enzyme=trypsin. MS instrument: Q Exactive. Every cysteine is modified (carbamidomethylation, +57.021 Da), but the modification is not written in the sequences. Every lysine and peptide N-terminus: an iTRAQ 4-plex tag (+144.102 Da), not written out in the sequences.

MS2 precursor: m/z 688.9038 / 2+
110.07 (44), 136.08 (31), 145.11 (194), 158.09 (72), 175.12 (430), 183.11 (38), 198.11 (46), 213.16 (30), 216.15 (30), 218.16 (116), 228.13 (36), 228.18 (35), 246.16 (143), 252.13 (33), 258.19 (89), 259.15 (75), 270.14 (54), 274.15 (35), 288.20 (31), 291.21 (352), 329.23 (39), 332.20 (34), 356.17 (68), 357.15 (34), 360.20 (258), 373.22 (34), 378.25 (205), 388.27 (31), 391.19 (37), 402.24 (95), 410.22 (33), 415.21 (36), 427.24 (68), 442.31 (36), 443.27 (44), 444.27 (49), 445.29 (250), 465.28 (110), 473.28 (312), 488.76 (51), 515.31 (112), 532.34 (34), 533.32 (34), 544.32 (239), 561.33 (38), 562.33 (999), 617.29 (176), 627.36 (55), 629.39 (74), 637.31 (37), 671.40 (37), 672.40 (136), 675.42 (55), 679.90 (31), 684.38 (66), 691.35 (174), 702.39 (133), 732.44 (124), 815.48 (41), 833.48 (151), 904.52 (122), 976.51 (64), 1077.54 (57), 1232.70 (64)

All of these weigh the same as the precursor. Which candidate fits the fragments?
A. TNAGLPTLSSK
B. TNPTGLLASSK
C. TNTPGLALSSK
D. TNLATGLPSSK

Option D, TNLATGLPSSK. In terms of matched b and y ions, the counts are 5 for A, 5 for B, 5 for C and 14 for D.

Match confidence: almost certain, 99%
Peaks accounted for:
cleaved tag	145.11
a1	218.16
NL internal	228.13
b1	246.16
y1	291.21
a2	332.20
b2	360.20
y2	378.25
a3	445.29
y3	465.28
b3	473.28
b4	544.32
y4	562.33
b5-H2O	627.36
y5	675.42
precursor-H2O(2+)	679.90
b6-H2O	684.38
b6	702.39
y6	732.44
b7	815.48
y7	833.48
y8	904.52